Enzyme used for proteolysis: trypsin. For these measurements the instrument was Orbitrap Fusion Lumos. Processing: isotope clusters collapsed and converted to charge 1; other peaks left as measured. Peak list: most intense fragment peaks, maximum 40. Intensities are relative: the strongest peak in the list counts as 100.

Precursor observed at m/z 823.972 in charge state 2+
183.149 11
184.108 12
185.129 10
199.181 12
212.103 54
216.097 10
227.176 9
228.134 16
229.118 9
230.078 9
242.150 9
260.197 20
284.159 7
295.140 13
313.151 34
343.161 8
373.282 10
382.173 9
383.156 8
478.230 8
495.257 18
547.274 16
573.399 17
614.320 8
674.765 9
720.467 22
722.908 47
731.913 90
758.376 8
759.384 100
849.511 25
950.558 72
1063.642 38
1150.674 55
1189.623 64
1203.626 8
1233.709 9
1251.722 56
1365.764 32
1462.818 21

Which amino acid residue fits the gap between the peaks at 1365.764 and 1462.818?
gap=97.054; residue=proline (P); residue mass=97.053

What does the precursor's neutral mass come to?
1645.929 Da, obtained as 2 × (m/z − 1.00728).

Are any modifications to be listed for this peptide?
No, there is none to report.

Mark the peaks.
mz,ion
260.197,y_2
373.282,y_3
573.399,y_5
720.467,y_6
849.511,y_7
950.558,y_8
1063.642,y_9
1150.674,y_10
1251.722,y_11
1365.764,y_12
1462.818,y_13
731.913,y_13^2
185.129,b_2
1233.709,y_11-H2O
722.908,y_13-H2O^2
184.108,PN-CO internal
199.181,LL-CO internal
212.103,PN internal
216.097,NT internal
227.176,LL internal
295.140,PNT-H2O internal
313.151,PNT internal
614.320,PNTSLT internal

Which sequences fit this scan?
LAPNTSLTEFSLLLK
Confidence: very high, 99%

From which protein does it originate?
Phosphatidylinositol 4-kinase STT4 (STT4, P37297), residues 573 to 587.

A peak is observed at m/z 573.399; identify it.
At m/z 573.399: y_5, corresponding to the last 5 residues (SLLLK), charge 1+.

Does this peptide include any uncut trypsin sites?
Zero.

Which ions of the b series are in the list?
b2.